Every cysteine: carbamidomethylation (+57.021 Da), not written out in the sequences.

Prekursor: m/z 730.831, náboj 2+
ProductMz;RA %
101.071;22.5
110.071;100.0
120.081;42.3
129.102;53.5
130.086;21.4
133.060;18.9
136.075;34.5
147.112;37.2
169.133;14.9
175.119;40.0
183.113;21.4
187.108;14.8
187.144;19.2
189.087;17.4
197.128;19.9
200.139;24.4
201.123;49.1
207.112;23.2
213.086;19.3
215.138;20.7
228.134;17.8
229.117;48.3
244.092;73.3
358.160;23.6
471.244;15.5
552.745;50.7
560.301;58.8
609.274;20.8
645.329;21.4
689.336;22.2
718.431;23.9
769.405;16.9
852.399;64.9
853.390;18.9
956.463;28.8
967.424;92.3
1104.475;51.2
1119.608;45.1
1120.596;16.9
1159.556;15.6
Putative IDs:
- DQLHDYEAQWR (confidence 99%)
Chemical formula: C64H89N19O21; Calculated mass: 1459.6480 Da; Explained intensity: 42%; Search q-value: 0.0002; Protein match: YLP motif-containing protein 1 (ylpm1, F6P6X1); Residues: 354-364; Stretches of unproven order: D1-Q2, E7-W10
Annotated peaks: 101.071 (imm(Q)), 110.071 (imm(H)), 136.075 (imm(Y)), 175.119 (y1), 244.092 (b2), 471.244 (y3-H2O), 552.745 (y8++), 689.336 (y5), 852.399 (y6), 967.424 (y7), 1104.475 (y8)

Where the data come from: The biological source of the sample is Danio rerio. Proteomics of whole brain homogenates from zebrafish larvae carrying the gabra1 sa43718 nonsense allele compared with wildtype siblings. Pools of nine brains per genotype with two biological replicates were analysed to find proteins with abnormal expression after loss of gabra1 function. Recorded for this sample: material: whole brain homogenate. Protein cleavage by trypsin. Acquisition instrument: Q Exactive.